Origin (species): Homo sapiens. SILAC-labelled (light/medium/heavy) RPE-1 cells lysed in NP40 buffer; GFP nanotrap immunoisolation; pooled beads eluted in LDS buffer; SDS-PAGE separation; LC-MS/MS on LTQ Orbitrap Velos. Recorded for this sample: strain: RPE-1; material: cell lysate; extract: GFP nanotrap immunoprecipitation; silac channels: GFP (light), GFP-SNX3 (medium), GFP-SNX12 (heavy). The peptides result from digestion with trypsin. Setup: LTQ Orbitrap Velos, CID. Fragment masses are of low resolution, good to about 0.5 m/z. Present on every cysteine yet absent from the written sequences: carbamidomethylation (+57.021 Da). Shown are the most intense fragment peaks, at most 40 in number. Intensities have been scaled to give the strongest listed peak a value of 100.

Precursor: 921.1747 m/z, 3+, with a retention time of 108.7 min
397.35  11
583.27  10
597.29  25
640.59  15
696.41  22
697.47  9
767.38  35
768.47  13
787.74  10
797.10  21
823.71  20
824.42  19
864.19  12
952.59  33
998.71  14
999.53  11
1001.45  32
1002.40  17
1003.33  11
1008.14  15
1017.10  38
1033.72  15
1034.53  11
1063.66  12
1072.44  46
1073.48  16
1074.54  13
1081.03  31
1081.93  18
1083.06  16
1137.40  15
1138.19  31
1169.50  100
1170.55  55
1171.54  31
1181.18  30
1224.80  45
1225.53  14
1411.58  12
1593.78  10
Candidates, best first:
#1 LTVSSLQESGLK(+8)VNQPASFAVSLNGAK(+8), very high
Mods: a heavy SILAC label on K12 and a heavy SILAC label on K27 | Matched intensity: 71% | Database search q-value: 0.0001 | Organism: Homo sapiens | Residues whose order the peaks leave open: L1-V3, S9-L11, K12-V13, N14-Q15, S18-F19, S22-K27
Fragment matches: 583.27 -> b6-18 | 597.29 -> y6 | 696.41 -> y7 | 697.47 -> y7 13C | 767.38 -> y8 | 768.47 -> y8 13C | 787.74 -> y23^3+ or b15-18^2+ | 797.10 -> b15^2+ | 823.71 -> y16^2+ | 952.59 -> y19^2+ | 1001.45 -> y10 | 1008.14 -> y20-18^2+ | 1017.10 -> y20^2+ | 1033.72 -> b20^2+ | 1072.44 -> y11 | 1073.48 -> y11 13C | 1081.03 -> y21^2+ | 1137.40 -> y22^2+ | 1169.50 -> y12 | 1170.55 -> y12 13C | 1181.18 -> y23^2+ | 1224.80 -> y24^2+ | 1411.58 -> y14